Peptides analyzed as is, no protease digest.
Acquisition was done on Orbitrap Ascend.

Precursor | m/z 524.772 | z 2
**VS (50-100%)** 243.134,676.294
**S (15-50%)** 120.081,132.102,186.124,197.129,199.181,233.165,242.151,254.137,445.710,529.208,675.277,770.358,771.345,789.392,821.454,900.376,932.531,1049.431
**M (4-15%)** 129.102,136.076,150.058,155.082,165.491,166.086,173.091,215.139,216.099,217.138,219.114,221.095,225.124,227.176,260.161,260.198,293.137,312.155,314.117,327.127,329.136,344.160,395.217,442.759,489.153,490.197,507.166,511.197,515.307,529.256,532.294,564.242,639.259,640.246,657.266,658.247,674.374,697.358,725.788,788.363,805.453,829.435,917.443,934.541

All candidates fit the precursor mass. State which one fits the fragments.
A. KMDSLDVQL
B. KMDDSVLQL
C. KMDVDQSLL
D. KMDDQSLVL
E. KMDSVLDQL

Which one? B, KMDDSVLQL.

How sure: confident
Assignments: {"132.102": "y1", "242.151": "y2-H2O", "243.134": "y2-NH3", "260.161": "y2", "490.197": "b4", "674.374": "y6", "676.294": "b6", "789.392": "b7", "917.443": "b8"}